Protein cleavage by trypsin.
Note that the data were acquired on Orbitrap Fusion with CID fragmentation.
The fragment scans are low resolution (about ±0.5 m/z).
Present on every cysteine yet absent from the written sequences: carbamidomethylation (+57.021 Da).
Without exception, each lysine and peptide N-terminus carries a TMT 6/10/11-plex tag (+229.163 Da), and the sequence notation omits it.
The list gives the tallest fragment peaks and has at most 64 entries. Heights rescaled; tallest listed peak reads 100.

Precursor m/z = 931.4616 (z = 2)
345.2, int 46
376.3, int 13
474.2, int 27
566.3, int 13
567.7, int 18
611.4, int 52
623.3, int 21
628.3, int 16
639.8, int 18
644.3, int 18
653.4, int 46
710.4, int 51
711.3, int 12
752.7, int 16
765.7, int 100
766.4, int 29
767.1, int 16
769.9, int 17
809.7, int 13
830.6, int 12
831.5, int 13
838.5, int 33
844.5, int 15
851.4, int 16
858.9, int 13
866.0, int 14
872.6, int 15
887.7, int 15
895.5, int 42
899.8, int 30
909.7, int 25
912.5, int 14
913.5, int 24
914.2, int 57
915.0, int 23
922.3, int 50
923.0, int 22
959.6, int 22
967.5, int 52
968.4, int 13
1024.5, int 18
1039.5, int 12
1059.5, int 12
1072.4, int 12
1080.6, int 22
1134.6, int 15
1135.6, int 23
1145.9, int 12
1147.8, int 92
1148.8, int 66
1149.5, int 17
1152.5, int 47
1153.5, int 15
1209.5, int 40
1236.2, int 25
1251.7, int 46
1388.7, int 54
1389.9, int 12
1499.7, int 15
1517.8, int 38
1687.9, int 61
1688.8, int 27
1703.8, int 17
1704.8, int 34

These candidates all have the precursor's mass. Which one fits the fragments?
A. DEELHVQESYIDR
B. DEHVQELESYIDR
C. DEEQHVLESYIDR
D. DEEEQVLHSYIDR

B
Matches (b and y ions) = 10 for A, 18 for B, 12 for C and 11 for D.

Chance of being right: 99%
Labelled peaks:
345.2 → b1
474.2 → b2
566.3 → y4
611.4 → b3
653.4 → y5
710.4 → b4
711.3 → b4 isotope
838.5 → b5
844.5 → b12^2+
895.5 → y7
922.3 → p-18^2+
967.5 → b6
968.4 → b6 isotope
1024.5 → y8
1080.6 → b7
1134.6 → y9-18
1135.6 → y9-17
1152.5 → y9
1153.5 → y9 isotope
1209.5 → b8
1251.7 → y10
1388.7 → y11
1389.9 → y11 isotope
1499.7 → y12-18
1517.8 → y12
1687.9 → b12
1688.8 → b12 isotope